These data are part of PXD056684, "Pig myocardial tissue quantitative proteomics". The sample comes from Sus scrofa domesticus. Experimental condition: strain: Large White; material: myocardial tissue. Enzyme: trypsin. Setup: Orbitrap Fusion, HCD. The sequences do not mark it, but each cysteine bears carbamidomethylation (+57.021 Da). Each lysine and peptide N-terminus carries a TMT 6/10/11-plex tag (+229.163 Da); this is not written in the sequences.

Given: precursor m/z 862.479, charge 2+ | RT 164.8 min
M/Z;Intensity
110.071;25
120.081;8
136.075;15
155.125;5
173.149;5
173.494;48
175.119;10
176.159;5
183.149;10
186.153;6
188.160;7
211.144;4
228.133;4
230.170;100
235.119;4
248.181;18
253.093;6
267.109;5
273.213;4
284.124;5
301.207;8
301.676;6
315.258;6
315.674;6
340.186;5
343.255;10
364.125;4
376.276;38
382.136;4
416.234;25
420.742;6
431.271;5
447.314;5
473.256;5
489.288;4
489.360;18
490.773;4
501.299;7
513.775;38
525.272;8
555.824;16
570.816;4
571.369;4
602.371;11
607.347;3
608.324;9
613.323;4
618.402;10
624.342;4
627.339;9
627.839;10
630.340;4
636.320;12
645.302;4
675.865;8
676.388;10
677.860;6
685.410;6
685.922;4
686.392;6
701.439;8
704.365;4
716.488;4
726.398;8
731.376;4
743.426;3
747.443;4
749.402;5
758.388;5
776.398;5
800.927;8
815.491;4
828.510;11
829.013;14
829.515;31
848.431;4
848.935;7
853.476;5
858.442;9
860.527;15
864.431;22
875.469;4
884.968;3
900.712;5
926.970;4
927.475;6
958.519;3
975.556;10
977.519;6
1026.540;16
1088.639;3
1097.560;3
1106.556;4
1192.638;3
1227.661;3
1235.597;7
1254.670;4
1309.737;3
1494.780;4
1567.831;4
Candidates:
- ADGYIDLEELK 0.99
Calculated monoisotopic mass: 1722.9446 Da | Matched intensity: 35% | Cleavages seen: 10 of 10 | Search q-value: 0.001 | From protein: Troponin C, slow skeletal and cardiac muscles (TNNC1, P63317) | Residues: 108-118 | Protein's organism: Sus scrofa | Precursor neutral mass: 1722.943 Da | Residues the ladder does not order: none
Labelled peaks:
376.276	y1
489.360	y2
618.402	y3
747.443	y4
860.527	y5
975.556	y6
1088.639	y7
301.207	b1
416.234	b2
473.256	b3
636.320	b4
749.402	b5
864.431	b6
977.519	b7
1106.556	b8
1235.597	b9
273.213	a1
608.324	a4
853.476	parent-18^2
136.075	immonium Y
230.170	cleaved tag